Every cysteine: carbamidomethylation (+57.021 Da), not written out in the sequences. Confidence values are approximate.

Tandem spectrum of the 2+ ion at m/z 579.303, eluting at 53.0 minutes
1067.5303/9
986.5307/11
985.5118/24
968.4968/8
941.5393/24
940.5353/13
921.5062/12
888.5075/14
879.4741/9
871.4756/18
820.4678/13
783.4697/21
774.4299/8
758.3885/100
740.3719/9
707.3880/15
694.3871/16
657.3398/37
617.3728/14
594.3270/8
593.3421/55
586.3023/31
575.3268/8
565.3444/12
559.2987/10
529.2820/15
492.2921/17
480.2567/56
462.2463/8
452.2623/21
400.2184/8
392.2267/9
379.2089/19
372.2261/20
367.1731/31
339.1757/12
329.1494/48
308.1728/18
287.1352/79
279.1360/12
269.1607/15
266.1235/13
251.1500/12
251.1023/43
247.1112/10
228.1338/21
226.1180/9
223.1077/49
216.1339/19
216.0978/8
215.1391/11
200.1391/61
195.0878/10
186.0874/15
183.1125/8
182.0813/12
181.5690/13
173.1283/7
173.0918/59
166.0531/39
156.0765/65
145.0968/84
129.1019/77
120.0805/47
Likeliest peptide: TANITAGHLLM(ox)
Reliability: confident
Alternatives: none close
PTMs: oxidation on M11
Formula: C49H84N14O16S
Monoisotopic mass: 1156.5910 Da
Bond coverage: 9 of 10
Protein: ATP synthase F(0) complex subunit a (MT-ATP6, P00846)
Organism: Homo sapiens
Residues the ladder does not order: T1-A2
Ions assigned:
ion	m/z
a2	145.10
y1	166.05
b2	173.09
y2-CH4SO	215.14
internal AGH	266.12
y2	279.14
b3	287.14
internal GHL	308.17
internal TAGH	367.17
a4	372.23
internal AGHL	379.21
y3	392.23
b4	400.22
y4	529.28
y5	586.30
y6-CH4SO	593.34
y6	657.34
y7-CH4SO	694.39
y7-H2O	740.37
y7	758.39
y8	871.48
b9	879.47
y9-NH3	968.50
y9	985.51

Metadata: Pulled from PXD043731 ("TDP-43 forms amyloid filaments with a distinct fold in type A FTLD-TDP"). Taxonomy: Homo sapiens. Proteins were digested with chymotrypsin. The spectra come from Orbitrap Eclipse, and fragmentation was by HCD.